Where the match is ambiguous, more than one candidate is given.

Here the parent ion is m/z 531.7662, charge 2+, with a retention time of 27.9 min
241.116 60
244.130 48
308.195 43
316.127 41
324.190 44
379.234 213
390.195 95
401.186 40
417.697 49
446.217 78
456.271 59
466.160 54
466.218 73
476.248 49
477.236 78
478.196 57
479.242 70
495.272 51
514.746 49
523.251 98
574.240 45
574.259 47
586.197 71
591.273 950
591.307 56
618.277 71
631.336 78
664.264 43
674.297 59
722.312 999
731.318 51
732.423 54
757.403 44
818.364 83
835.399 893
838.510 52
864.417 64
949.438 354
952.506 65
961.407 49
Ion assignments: 390.195 -> y3 +NEK; 477.236 -> y4 +S; 591.273 -> y5 +N; 722.312 -> y6 +M; 835.399 -> y7 +L; 949.438 -> y8 +N; 574.240 -> y5-NH3; 818.364 -> y7-NH3; 466.218 -> y8-H2O^2; 324.190 -> b3-NH3; 523.251 -> precursor-NH3^2; 316.127 -> internal NSN
Top candidate: LNLMNSNEK
ID confidence: 99%
Calculated mass: 1061.5175 Da; Explained intensity: 69%; Cleavages seen: 6 of 8; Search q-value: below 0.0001; Source protein: TonB-linked outer membrane protein, SusC/RagA family (SAMN05444388_102201, A0A1M5IPM4); Protein positions: 286-294; Organism: Flavobacterium johnsoniae

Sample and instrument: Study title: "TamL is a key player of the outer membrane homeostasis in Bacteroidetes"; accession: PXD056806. Sampled organism(s): Flavobacterium johnsoniae. The proteins had been digested by trypsin. What were the spectra measured on? timsTOF Pro.